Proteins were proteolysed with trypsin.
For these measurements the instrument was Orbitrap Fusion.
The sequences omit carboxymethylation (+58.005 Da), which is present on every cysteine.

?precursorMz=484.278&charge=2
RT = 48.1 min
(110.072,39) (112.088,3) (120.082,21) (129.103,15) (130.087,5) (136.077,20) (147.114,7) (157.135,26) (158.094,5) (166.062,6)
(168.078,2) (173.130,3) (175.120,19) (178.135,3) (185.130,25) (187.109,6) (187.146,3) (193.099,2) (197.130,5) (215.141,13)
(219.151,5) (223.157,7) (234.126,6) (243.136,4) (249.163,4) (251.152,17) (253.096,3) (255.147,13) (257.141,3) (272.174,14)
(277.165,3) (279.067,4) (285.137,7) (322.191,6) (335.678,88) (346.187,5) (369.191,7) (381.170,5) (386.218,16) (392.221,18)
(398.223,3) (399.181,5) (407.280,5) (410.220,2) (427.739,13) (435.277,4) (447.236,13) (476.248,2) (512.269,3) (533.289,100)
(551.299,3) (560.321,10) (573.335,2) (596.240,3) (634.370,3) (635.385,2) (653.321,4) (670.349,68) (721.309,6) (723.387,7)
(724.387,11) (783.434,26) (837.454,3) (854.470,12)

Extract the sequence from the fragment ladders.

A neutral mass of 966.541 Da follows from the precursor at m/z 484.278 with charge 2+.

y series, read from the C-terminus, starting from water plus a proton (19.018):
y1 175.120: +156.102 = R
y2 272.174: +97.054 = P
y3 386.218: +114.044 = N
y4 533.289: +147.071 = F
y5 670.349: +137.060 = H
y6 783.434: +113.085 = L/I
y7 854.470: +71.036 = A
Interval from the last y ion to the full peptide (MH+): 113.08 = L/I

Stepping through the b ions from the N-terminus, beginning from a proton (1.007):
b2 185.130: +184.123 = a gap that may be A + L/I (this step gives no order)
b4 435.277: +250.147 = a gap that may be H + L/I (this step gives no order)

LALHFNPR matches; calculated mass 966.540 Da. Caveat: nothing in these steps tells L from I.

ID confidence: 0.98
Peak annotations:
175.120 y1
272.174 y2
386.218 y3
533.289 y4
670.349 y5
335.678 y5++
783.434 y6
392.221 y6++
854.470 y7
427.739 y7++
185.130 b2
435.277 b4
158.094 y1-NH3
255.147 y2-NH3
369.191 y3-NH3
653.321 y5-NH3
157.135 a2
407.280 a4
223.157 internal LH-CO
251.152 internal LH
257.141 internal HF-CO
285.137 internal HF
322.191 internal ALH
398.223 internal LHF
399.181 internal HFN
512.269 internal LHFN
110.072 immonium H
112.088 immonium R-NH3
120.082 immonium F